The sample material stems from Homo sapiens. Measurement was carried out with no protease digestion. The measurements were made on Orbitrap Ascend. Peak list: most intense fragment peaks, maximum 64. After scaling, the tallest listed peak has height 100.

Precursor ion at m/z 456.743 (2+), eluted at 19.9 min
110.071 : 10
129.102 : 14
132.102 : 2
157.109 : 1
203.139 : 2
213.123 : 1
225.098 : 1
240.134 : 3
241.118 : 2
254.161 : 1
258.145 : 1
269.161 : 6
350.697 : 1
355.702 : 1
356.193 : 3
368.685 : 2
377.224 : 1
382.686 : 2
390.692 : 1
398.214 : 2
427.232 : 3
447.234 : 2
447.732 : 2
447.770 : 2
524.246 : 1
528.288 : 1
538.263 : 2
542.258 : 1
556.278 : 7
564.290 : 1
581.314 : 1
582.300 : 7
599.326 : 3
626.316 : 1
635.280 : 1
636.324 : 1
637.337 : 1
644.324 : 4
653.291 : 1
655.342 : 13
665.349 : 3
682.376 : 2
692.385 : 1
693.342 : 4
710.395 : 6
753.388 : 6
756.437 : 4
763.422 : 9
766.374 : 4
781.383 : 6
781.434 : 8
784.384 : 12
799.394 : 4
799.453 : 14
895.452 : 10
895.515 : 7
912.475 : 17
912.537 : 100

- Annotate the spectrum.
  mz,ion
132.102,y1 +L
269.161,y2 +H
356.193,y3 +S
427.232,y4 +A
556.278,y5 +E
655.342,y6 +V
784.384,y7 +E
258.145,b2 +KE
644.324,b6
781.383,b7 +H
538.263,y5-H2O
637.337,y6-H2O
766.374,y7-H2O
240.134,b2-H2O
241.118,b2-NH3
626.316,b6-H2O
382.686,b7-NH3²⁺
753.388,a7
912.475,p
110.071,H immonium

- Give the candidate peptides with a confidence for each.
  KEVEASHL (confident)
Probable second peptide in the scan: RPSGPSKAL/2 at m/z 456.77, with y2 203.139, b2 254.161, b4 398.214, b6 582.300, b7 710.395, b8 781.434